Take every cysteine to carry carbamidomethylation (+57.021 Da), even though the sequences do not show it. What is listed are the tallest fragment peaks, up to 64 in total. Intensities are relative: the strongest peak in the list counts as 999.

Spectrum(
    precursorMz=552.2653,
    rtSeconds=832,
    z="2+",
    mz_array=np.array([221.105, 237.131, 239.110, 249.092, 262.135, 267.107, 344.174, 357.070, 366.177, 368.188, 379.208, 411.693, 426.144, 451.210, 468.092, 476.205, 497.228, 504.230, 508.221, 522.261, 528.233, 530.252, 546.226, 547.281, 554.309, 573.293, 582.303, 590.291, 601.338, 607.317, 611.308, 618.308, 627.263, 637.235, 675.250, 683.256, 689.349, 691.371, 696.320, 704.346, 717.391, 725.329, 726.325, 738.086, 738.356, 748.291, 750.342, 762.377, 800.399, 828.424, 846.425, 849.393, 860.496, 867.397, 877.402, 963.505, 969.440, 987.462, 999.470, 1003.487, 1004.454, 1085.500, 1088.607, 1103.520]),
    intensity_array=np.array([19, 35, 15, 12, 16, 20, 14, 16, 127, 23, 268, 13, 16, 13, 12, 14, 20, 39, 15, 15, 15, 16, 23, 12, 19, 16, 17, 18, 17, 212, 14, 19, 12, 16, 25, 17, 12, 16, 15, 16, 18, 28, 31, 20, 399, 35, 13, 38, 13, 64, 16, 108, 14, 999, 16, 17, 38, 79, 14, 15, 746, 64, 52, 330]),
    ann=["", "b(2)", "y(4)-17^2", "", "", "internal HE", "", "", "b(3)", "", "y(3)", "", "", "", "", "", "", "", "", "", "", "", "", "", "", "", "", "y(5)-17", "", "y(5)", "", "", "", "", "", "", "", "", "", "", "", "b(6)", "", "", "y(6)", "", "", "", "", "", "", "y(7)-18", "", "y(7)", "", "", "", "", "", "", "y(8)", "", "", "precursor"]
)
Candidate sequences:
1. VHEMLDGFR - confident, 99%
Molecular formula: C48H74N14O14S
Theoretical neutral mass: 1102.5230 Da
Precursor mass error: -6.3 ppm
Intensity explained: 75%
Observed mass: 1102.516 Da

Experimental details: Protease for the digest: trypsin. Spectra from timsTOF Pro.